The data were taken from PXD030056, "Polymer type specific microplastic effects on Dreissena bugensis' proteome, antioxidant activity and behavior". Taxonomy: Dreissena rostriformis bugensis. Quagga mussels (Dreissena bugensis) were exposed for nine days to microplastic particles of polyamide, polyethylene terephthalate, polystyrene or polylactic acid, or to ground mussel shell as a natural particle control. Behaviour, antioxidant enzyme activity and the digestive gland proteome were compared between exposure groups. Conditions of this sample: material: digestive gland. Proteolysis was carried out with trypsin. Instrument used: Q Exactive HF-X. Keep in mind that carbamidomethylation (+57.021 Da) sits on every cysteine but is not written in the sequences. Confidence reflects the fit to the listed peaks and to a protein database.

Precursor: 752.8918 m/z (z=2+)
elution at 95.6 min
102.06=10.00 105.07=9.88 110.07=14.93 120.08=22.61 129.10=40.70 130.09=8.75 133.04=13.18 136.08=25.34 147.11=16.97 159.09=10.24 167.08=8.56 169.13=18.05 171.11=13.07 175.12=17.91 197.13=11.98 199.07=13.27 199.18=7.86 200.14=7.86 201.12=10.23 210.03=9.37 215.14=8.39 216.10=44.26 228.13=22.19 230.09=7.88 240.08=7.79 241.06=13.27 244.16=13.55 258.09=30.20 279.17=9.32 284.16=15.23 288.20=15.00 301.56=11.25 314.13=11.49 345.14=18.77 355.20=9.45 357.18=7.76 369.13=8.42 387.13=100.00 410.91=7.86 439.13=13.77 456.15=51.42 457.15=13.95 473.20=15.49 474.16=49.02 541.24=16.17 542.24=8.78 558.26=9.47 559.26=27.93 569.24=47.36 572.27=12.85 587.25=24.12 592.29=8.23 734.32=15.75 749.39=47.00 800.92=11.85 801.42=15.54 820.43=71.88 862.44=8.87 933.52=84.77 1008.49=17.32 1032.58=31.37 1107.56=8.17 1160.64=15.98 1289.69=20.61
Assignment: SQEQVIAGFQELR, probability 0.99
Molecular formula: C65H105N19O22; Calculated mass: 1503.7682 Da; Mass error: +0.6 ppm; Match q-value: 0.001; Protein: Prefoldin subunit 2 (DPMN_075171, A0A9D4BEN6); Residues: 7-19; Measured neutral mass: 1503.769 Da; Termini: one end was not made by the enzyme
Annotation: 933.52 y_8; 820.43 y_7; 749.39 y_6; 216.10 b_2; 1032.58 y_9; 120.08 F immonium; 1289.69 y_11; 345.14 b_3; 175.12 y_1; 1160.64 y_10; 473.20 b_4; 288.20 y_2; 199.07 b_2-NH3; 572.27 b_5; 102.06 E immonium; 357.18 int(EQV)